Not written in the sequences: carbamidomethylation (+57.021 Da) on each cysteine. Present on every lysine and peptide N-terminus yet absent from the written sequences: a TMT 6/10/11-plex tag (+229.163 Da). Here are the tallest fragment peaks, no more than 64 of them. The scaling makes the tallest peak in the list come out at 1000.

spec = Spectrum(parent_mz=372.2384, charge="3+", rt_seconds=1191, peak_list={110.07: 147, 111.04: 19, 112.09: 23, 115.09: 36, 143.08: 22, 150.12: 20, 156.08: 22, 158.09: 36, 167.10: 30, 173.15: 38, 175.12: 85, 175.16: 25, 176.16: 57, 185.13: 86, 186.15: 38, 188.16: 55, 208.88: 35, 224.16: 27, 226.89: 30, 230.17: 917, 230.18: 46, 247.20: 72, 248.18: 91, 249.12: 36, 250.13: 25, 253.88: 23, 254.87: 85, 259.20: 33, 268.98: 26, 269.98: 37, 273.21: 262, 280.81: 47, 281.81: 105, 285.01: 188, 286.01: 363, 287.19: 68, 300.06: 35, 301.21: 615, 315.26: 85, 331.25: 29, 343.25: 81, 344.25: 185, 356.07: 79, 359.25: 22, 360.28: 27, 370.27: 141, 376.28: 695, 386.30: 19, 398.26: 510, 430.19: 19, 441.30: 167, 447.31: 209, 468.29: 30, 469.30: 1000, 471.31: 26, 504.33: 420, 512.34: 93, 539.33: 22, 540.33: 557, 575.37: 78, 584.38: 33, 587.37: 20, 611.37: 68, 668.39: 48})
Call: PAAAAGAK 70% or APAAAGAK 15%
Different peptides fit this precursor.
Measured neutral mass: 1113.693 Da
Assigned peaks (top candidate):
115.09  internal AA-CO
143.08  internal AA
224.16  y2++
230.17  whole tag
359.25  y1-NH3
370.27  a2
376.28  y1
398.26  b2
441.30  a3
447.31  y2
469.30  b3
504.33  y3
512.34  a4
540.33  b4
575.37  y4
611.37  b5
668.39  b6

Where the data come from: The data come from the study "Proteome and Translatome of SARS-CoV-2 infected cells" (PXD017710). Derived from Homo sapiens. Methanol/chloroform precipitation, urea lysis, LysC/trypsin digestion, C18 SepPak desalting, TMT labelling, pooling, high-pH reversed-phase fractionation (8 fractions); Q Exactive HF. Recorded for this sample: run type: fraction series; material: cells; fraction: 5. Digestion protease: trypsin. Data were collected with HCD fragmentation on Q Exactive HF.